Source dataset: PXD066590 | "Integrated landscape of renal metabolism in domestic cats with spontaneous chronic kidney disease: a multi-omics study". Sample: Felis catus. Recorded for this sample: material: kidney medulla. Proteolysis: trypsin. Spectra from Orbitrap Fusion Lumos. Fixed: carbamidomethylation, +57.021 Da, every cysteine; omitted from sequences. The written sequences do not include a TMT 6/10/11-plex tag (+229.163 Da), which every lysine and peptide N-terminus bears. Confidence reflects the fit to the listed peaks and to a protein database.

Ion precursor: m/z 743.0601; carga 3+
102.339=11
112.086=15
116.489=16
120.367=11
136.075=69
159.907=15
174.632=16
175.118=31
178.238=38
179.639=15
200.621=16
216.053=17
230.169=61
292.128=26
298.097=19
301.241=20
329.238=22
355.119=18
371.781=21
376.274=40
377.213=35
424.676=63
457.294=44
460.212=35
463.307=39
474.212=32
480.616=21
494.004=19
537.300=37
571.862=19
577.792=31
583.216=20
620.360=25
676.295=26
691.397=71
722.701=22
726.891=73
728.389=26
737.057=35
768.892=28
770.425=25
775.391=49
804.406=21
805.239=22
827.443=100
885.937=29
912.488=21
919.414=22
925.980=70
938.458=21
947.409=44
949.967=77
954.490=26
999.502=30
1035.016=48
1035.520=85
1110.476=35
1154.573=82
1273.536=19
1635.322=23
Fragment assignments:
- imm(R-17), 112.086
- imm(Y), 136.075
- y(1), 175.118
- intact tag, 230.169
- internal QY, 292.128
- a(1), 301.241
- b(1), 329.238
- y(3), 377.213
- b(2), 457.294
- b(7)(2+), 537.300
- y(11)(2+), 577.792
- b(3), 620.360
- b(4), 691.397
- b(11)(2+), 726.891
- parent-18(3+), 737.057
- y(14)(2+), 768.892
- y(7), 775.391
- y(15)(2+), 804.406
- y(16)(2+), 885.937
- b(15)(2+), 925.980
- y(17)(2+), 949.967
- y(11), 1154.573
ID: VQYAPERPGPQPTAETTR, probability 0.90
Modifications: only the fixed ones
Formula: C94[13C]4H156N27[15N]O31
Calculated mass: 2226.1596 Da
Share of listed intensity explained: 46%
Bond coverage: 8 of 17
Source protein: Beta-arrestin-1 (ARRB1, A0ABI8A6F0)
Organism: Felis catus
Order not fixed by the main ion series: P5-R7, P8-Q11, P12-E15